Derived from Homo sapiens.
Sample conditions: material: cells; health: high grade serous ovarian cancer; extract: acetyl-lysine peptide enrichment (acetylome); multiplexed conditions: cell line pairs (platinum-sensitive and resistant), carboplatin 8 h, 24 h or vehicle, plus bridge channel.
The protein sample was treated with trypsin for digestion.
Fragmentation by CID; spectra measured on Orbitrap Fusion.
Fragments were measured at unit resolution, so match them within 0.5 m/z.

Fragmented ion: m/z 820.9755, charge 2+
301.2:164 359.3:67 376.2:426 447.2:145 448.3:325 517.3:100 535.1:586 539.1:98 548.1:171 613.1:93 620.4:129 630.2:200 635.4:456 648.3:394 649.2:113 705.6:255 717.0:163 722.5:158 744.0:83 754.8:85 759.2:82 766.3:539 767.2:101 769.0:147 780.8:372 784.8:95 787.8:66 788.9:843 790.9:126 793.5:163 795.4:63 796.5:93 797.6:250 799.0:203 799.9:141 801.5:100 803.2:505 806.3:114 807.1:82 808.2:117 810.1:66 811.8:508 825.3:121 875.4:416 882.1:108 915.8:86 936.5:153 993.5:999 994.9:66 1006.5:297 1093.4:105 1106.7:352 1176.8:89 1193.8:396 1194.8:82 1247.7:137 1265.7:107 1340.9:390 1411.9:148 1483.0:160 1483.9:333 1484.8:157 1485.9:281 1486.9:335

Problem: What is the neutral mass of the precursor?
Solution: 1639.936 Da = 2 × (m/z − 1.00728).

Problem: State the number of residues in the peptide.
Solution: 11 residues long.

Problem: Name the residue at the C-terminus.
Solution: K, that is, lysine.

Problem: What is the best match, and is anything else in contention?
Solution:
1. (+229.16)-AFSIGK(+42.01)MSTAK(+229.16) (prob. 99%)

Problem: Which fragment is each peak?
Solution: b1 at 301.2, y1-NH3 at 359.3, y1 at 376.2, y2 at 447.2, b2 at 448.3, b3-H2O at 517.3, b3 at 535.1, a4 at 620.4, b4-H2O at 630.2, y4 at 635.4, b4 at 648.3, b4 M+1 at 649.2, b5 at 705.6, y5 at 766.3, y5 M+1 at 767.2, p-H2O++ at 811.8, b6 at 875.4, y6 at 936.5, y7 at 993.5, b7 at 1006.5, b8 at 1093.4, y8 at 1106.7, y9 at 1193.8, y9 M+1 at 1194.8, b10-H2O at 1247.7, b10 at 1265.7, y10 at 1340.9

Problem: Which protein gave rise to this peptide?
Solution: U2 snRNP-associated SURP motif-containing protein (U2SURP, O15042), residues 83 to 93.